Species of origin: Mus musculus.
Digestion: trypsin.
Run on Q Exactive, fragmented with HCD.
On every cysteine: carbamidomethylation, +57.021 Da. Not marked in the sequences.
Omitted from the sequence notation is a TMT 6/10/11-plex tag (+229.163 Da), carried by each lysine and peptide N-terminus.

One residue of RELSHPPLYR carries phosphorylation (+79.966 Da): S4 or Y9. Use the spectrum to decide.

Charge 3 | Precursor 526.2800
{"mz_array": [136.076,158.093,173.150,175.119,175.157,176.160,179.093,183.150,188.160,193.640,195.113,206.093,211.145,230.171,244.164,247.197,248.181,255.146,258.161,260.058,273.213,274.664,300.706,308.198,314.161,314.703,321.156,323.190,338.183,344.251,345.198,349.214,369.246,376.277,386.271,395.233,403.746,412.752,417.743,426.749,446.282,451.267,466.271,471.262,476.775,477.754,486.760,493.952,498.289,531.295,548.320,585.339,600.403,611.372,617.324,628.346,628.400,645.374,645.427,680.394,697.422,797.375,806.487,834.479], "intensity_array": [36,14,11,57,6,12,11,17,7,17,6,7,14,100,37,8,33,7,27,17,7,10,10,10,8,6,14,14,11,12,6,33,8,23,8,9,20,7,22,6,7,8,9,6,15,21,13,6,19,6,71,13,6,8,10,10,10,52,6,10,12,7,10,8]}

For y5 2+ at 323.190, y4 at 548.320 and y5 at 645.374, S4 gives a match and placement on Y9 gives none. The modification is located at S4, i.e. RELS[+79.9663]HPPLYR.

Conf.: very high
Explained peaks: 175.119 y1 +R, 338.183 y2 +Y, 451.267 y3 +L, 548.320 y4 +P, 274.664 y4 2+, 645.374 y5 +P, 323.190 y5 2+, 386.271 b1 +R, 193.640 b1 2+, 258.161 b2 2+ +E, 628.400 b3 +L, 314.703 b3 2+, 158.093 y1-NH3, 321.156 y2-NH3, 531.295 y4-NH3, 628.346 y5-NH3, 498.289 b2-NH3, 611.372 b3-NH3, 697.422 b4-H3PO4, 349.214 b4-H3PO4 2+, 834.479 b5-H3PO4, 417.743 b5-H3PO4 2+, 466.271 b6-H3PO4 2+, 600.403 a3, 183.150 internal PL-CO, 195.113 internal PP, 211.145 internal PL, 308.198 internal PPL, 471.262 internal PPLY, 136.076 immonium Y, 230.171 cleaved tag